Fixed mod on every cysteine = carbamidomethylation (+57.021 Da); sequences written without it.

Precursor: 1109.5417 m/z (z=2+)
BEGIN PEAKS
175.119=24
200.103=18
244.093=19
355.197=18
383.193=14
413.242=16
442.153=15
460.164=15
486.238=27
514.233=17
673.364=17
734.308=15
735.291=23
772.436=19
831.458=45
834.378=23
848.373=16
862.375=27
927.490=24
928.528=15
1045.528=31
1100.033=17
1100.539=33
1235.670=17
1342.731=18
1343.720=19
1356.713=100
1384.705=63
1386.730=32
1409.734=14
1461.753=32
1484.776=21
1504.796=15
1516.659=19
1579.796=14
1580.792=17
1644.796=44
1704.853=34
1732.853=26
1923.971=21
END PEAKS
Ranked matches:
1. MPS(+27.99)AVGYQPTLGTDVGALQER, 35%
Peak annotations: 175.12 = y1, 383.19 = int PS(+27.99)AV, 486.24 = a5, 514.23 = b5, 673.36 = y6, 772.44 = y7, 834.38 = a8, 862.38 = b8, 1045.53 = y10, 1100.54 = prec-H2O²⁺, 1356.71 = y13, 1484.78 = y14, 1704.85 = y16

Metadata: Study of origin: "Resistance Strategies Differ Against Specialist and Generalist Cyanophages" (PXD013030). Proteins extracted in 2% SDC with sonication, reduced, alkylated and digested twice with trypsin, desalted on C18 tips; label-free reverse-phase nanoLC (180 min gradient) on a Q Exactive Plus, positive mode, top-10 HCD. Experimental condition: organism: Synechococcus; treatment: cyanophage infection. Enzyme used for proteolysis: trypsin. Fragmented using HCD.